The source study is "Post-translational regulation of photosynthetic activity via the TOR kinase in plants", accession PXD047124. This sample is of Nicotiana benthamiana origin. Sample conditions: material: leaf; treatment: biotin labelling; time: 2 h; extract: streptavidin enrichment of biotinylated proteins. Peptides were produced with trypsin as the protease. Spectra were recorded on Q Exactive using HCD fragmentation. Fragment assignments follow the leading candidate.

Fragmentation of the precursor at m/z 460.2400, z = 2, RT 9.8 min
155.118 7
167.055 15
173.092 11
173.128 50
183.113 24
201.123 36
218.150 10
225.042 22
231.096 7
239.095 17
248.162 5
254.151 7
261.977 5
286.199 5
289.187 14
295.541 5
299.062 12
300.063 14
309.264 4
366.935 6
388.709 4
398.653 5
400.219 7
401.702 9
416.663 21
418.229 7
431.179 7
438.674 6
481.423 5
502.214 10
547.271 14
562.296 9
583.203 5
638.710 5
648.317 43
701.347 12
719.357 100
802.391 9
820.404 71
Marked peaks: 218.150 is y_2 +AK | 289.187 is y_3 +A | 418.229 is y_4 +E | 547.271 is y_5 +E | 648.317 is y_6 +T | 719.357 is y_7 +A | 820.404 is y_8 +T | 201.123 is b_2 +VT | 400.219 is y_4-18 | 701.347 is y_7-18 | 802.391 is y_8-18 | 401.702 is y_8-18(2+) | 183.113 is b_2-18 | 254.151 is b_3-18 | 173.128 is a_2 | 173.092 is int(TA) | 231.096 is int(TE) | 431.179 is int(ATEE)
Rank 1: VTATEEAAK, probability 0.99
Chemical formula: C38H66N10O16; Calculated mass: 918.4658 Da; Error: -0.4 ppm; Explained intensity: 70%; From protein: Protein PLASTID MOVEMENT IMPAIRED 2 (LOC107821017, A0A1S4CNS9); Order not shown by the fragments: A8-K9